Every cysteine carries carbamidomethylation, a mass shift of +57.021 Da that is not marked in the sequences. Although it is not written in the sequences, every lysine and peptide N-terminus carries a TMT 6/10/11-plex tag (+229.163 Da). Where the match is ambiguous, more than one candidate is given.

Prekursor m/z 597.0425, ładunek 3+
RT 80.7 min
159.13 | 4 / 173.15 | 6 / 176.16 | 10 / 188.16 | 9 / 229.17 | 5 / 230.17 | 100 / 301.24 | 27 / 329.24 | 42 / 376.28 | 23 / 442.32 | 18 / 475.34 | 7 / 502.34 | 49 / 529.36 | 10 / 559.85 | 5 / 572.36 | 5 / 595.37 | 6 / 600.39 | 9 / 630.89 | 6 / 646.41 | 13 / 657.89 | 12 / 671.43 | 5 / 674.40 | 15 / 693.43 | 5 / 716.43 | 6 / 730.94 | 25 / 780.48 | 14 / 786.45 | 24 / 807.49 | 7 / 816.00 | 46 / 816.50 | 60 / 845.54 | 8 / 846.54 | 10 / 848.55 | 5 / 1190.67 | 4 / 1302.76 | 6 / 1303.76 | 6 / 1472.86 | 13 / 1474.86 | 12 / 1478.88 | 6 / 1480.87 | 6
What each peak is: tag ion at 230.17, a_1 at 301.24, b_1 at 329.24, y_1 at 376.28, b_2 at 442.32, y_2 at 475.34, y_5 2+ at 502.34, b_3 at 529.36, y_6 2+ at 559.85, b_7 2+ at 572.36, y_7 2+ at 595.37, b_4 at 600.39, y_8 2+ at 630.89, y_4 at 646.41, b_9 2+ at 657.89, b_5 at 671.43, y_9 2+ at 674.40, y_10 2+ at 730.94, b_6 at 786.45
Call: VLSAADKGNVK (confidence 99%)
Modifications: only the fixed ones
Elemental formula: C71[13C]12H144N17[15N]3O22
Explained intensity: 62%
Backbone bonds with an ion: 9 of 10
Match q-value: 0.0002
Species: Bos taurus

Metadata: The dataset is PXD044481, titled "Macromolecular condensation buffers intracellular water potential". Material from Mus musculus was analysed. Recorded for this sample: material: primary lung fibroblasts; tmt channels: control, hypoosmotic, hyperosmotic, low temperature, high temperature (duplicates) mixed in one run. The proteins underwent trypsin digestion. Setup: Q Exactive, HCD.